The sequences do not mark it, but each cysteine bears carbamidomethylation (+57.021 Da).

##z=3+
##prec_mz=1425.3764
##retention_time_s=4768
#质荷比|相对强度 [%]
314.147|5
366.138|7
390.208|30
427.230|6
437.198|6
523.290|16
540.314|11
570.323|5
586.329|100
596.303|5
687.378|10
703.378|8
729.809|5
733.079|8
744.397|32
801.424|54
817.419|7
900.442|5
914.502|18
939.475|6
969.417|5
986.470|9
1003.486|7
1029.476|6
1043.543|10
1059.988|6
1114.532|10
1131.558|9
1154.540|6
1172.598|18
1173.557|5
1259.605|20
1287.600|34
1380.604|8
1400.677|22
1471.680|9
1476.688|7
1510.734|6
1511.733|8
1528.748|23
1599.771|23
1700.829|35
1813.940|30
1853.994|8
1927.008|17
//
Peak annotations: 390.208 y3 | 586.329 y5 | 687.378 y6 | 744.397 y7 | 801.424 y8 | 914.502 y9 | 1043.543 y10 | 1172.598 y11 | 1287.600 y12 | 1400.677 y13 | 1528.748 y14 | 1599.771 y15 | 1700.829 y16 | 1813.940 y17 | 1927.008 y18 | 314.147 b3 | 427.230 b4 | 540.314 b5 | 703.378 b6 | 817.419 b7 | 1003.486 b8 | 1131.558 b9 | 1259.605 b11 | 1510.734 y14-H2O | 1511.733 y14-NH3 | 523.290 b5-NH3 | 986.470 b8-NH3 | 1114.532 b9-NH3
Putative IDs: {"QGQIIYNWQGAQSTQDEVAASAILTAQLDEELGGTPVQSR at M+1": "85%"}
Mods: none
Elemental formula: C183H290N52O66
Backbone bonds with an ion: 23 of 39
Protein's organism: Homo sapiens
Precursor neutral mass: 4273.107 Da (M+1 peak)
Residues the ladder does not order: Q1-Q3, G10-A11, Q12-A22, P36-V37, Q38-R40

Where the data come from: This one is from Homo sapiens. The sample: strain: HCA2-hTert; material: primary fibroblasts; genotype: ATG7 knockout; treatment: heavy SILAC labeling (13C6 Arg, 13C6 Lys); time: 2 days of labeling; medium: SILAC MEM with 15% dialyzed FBS; setting: confluent quiescent culture. Proteins were digested with trypsin. Ions fragmented via HCD.